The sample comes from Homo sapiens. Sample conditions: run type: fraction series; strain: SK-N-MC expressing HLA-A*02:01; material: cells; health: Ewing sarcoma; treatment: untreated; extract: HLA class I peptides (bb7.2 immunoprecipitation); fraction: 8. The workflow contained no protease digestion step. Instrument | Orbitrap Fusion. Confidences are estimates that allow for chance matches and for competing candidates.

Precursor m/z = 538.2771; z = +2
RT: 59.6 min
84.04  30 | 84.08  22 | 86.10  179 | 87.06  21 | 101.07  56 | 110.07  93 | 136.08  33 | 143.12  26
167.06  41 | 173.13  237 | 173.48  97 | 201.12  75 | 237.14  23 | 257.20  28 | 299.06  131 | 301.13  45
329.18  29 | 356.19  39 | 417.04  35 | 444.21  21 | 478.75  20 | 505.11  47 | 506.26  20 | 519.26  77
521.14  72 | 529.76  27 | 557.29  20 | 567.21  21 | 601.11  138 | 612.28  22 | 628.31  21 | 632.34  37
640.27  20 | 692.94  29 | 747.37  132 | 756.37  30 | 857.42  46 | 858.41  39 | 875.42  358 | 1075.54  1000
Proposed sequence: SLQDIYHVT
Confidence: 99%
Modified residues: none
Molecular formula: C48H74N12O16
Monoisotopic mass: 1074.5346 Da
Backbone bonds with an ion: 7 of 8
Observed mass: 1074.540 Da
Order not fixed by the main ion series: S1-L2
What each peak is: 84.04 imm Q-NH3 | 86.10 imm L/I | 101.07 imm Q | 110.07 imm H | 136.08 imm Y | 173.13 a2 | 201.12 b2 | 237.14 internal HV | 301.13 internal YH | 329.18 b3 | 356.19 y3 | 444.21 b4 | 478.75 b8++ | 519.26 y4 | 529.76 p-NH3++ | 557.29 b5 | 632.34 y5 | 747.37 y6 | 857.42 b7 | 858.41 y7-NH3 | 875.42 y7 | 1075.54 p